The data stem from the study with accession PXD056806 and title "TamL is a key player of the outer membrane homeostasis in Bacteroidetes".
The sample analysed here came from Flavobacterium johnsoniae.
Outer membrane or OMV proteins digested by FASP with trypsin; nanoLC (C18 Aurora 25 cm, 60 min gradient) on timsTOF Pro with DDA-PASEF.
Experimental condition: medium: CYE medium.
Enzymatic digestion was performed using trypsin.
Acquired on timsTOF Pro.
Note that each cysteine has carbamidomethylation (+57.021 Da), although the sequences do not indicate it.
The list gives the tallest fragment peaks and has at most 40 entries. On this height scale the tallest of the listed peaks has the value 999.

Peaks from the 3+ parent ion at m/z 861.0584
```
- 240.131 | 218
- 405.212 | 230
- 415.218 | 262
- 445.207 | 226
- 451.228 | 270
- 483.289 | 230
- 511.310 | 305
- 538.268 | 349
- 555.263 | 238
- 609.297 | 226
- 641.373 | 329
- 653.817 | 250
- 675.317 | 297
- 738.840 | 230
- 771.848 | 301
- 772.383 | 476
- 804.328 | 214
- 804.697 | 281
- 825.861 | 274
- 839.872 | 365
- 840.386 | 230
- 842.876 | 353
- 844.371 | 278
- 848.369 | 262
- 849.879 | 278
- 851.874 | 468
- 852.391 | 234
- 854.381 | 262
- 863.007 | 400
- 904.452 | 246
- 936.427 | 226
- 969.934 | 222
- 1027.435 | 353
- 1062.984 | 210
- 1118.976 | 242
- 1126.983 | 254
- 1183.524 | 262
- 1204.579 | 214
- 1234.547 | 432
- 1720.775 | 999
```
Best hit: ITLEADEIAQ(+0.98)TESYDEESLHMR
Match confidence: 20%
Lower-ranked matches: ITLEADEIAQTESYDEESLHMR with an M+1 precursor (prob. 20%)
Observed mass: 2580.153 Da
Interpreted peaks (best match):
- b7, 772.383
- y13-H2O++, 804.328
- y16++, 969.934
- y17++, 1027.435
- y19-NH3++, 1118.976
- y21++, 1234.547